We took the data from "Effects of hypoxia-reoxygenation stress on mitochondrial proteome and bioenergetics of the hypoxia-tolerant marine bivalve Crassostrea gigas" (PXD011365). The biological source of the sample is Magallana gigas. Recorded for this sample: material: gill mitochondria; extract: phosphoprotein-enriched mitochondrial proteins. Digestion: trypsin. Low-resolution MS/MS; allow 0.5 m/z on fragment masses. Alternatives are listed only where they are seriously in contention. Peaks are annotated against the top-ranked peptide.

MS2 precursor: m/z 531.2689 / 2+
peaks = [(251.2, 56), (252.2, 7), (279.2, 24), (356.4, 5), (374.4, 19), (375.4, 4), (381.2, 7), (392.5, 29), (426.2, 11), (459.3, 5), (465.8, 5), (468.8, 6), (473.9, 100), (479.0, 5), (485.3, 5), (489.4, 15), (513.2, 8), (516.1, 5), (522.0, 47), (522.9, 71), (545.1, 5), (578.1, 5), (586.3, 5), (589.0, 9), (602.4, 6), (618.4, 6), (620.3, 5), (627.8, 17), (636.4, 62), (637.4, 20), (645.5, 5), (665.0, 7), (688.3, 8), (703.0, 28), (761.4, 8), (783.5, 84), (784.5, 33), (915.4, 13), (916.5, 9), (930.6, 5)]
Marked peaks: 473.9 is y7++, 783.5 is y6+, 636.4 is y5+, 251.2 is a2+, 522.0 is precursor-H2O++, 784.5 is y6+ M+1, 392.5 is y6++, 279.2 is b2+, 637.4 is y5+ M+1, 374.4 is y3+, 489.4 is y4+, 915.4 is b7+, 426.2 is b3+, 916.5 is b7+ M+1, 688.3 is b5+, 618.4 is y5-H2O+, 356.4 is y3-H2O+, 375.4 is y3+ M+1
Top hit: DYFFDKVK
Probability correct: 99%
Could also be: nothing close
Calculated mass: 1060.5229 Da
Explained intensity: 70%
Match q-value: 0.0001
Precursor neutral mass: 1060.523 Da
Order not shown by the fragments: K6-V7